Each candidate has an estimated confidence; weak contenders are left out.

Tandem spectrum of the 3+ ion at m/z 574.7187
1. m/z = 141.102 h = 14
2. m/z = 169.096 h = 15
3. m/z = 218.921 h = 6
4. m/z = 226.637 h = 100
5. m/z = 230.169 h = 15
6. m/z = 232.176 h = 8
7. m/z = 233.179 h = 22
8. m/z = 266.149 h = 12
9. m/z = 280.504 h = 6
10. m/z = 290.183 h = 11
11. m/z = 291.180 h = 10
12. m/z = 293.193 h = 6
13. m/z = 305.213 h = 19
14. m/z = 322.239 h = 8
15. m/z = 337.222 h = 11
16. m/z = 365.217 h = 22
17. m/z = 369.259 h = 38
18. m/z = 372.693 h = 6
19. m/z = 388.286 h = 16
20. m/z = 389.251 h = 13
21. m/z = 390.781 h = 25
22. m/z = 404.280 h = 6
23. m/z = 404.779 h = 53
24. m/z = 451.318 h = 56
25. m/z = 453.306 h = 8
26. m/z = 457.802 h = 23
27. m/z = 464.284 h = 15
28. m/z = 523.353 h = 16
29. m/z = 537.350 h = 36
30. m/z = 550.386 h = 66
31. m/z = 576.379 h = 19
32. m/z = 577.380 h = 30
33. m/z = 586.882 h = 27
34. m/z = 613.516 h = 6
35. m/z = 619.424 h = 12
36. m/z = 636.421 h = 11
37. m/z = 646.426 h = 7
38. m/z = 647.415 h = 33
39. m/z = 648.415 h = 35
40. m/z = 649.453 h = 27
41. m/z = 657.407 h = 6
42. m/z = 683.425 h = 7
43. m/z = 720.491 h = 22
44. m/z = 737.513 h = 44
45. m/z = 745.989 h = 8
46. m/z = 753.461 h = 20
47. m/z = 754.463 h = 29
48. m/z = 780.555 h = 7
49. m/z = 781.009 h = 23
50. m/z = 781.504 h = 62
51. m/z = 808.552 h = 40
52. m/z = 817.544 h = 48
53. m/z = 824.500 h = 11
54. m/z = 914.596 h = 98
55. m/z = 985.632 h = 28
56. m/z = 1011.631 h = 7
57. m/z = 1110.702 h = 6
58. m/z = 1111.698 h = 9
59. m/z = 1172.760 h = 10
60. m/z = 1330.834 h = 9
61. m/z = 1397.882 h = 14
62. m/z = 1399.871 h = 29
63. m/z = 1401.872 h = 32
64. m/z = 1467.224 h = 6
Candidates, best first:
- (+304.21)-K(+304.21)APPAVVK(+304.21)	99%
Calculated mass: 1721.1385 Da
Bond coverage: 7 of 7
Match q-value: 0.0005
Species: Mus musculus
Observed mass: 1721.134 Da
Residues the ladder does not order: none
Identified fragments: 451.318 y1, 550.386 y2, 649.453 y3, 720.491 y4, 817.544 y5, 914.596 y6, 457.802 y6++, 985.632 y7, 737.513 b1, 369.259 b1++, 808.552 b2, 404.779 b2++, 453.306 b3++, 537.350 b5++, 1172.760 b6, 586.882 b6++, 636.421 b7++, 780.555 a2, 141.102 int. AP-CO, 169.096 int. AP, 266.149 int. APP, 365.217 int. PPAV, 464.284 int. PPAVV, 305.213 whole tag

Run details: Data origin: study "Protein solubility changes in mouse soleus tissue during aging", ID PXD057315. The sample originates from Mus musculus. The proteins had been digested by trypsin. The measurements used Orbitrap Exploris 480 as the mass spectrometer and HCD for fragmentation.